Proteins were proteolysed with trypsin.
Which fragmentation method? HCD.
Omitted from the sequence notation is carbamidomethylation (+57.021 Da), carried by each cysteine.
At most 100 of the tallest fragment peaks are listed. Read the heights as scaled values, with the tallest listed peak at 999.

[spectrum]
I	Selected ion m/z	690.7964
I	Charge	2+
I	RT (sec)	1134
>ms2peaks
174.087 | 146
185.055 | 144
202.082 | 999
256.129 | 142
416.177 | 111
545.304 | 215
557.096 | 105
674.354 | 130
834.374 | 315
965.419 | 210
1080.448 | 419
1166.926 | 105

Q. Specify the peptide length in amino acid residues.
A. 12 residues.

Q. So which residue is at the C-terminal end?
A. Lysine, K.

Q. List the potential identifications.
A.
- SNVDMCEGNNIK (firm)

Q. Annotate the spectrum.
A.
- y5+, 545.304
- y7+, 834.374
- y8+, 965.419
- y9+, 1080.448
- b2+, 202.082
- b4+, 416.177
- b2-NH3+, 185.055
- a2+, 174.087

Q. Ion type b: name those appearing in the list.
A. b2 and b4.

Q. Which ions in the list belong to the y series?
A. y5, y7, y8 and y9.

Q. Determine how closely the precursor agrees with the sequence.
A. Error in ppm: -2.0 (calculated m/z 690.7978).